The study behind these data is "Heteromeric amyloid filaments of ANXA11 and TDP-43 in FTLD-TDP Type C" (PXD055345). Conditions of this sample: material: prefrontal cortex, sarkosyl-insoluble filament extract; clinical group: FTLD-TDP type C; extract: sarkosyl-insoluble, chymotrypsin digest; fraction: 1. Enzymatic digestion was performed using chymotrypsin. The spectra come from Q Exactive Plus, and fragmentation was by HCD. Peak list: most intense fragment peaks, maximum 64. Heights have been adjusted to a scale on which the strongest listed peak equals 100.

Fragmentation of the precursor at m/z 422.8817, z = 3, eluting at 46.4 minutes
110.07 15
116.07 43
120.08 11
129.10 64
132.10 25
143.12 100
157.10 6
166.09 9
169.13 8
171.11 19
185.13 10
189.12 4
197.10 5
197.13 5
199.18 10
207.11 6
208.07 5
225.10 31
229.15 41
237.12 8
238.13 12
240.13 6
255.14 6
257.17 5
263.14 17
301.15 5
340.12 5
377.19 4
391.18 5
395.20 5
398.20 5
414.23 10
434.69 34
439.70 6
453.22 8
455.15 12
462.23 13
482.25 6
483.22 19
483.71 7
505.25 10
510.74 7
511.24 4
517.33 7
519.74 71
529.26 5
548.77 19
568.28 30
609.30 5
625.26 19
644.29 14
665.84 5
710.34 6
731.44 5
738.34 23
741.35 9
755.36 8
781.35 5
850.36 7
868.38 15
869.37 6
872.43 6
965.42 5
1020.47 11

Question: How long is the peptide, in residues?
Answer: Residues: 12.

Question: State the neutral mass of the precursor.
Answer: Multiplying (m/z − 1.00728) by 3 gives a neutral mass of 1265.623 Da.

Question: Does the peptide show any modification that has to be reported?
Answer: No, there is none to report.

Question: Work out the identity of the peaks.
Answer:
132.10  y(1)
229.15  y(2)
872.43  y(8)
505.25  y(9)^2+
548.77  y(10)^2+
171.11  b(2)
395.20  b(4)
625.26  b(6)
738.34  b(7)
462.23  b(9)^2+
519.74  b(10)^2+
568.28  b(11)^2+
240.13  b(3)-H2O
453.22  b(9)-H2O^2+
1020.47  b(10)-H2O
510.74  b(10)-H2O^2+
511.24  b(10)-NH3^2+
143.12  a(2)
710.34  a(7)
197.10  internal SH-CO
225.10  internal SH
301.15  internal KGD
340.12  internal SHD
398.20  internal KGDP
414.23  internal DLKG
455.15  internal SHDD
110.07  imm(H)

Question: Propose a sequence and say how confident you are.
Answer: GISHDDLKGDPL 99%

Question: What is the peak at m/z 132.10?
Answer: It is y(1) at m/z 132.10: the last residue (L), charge 1+.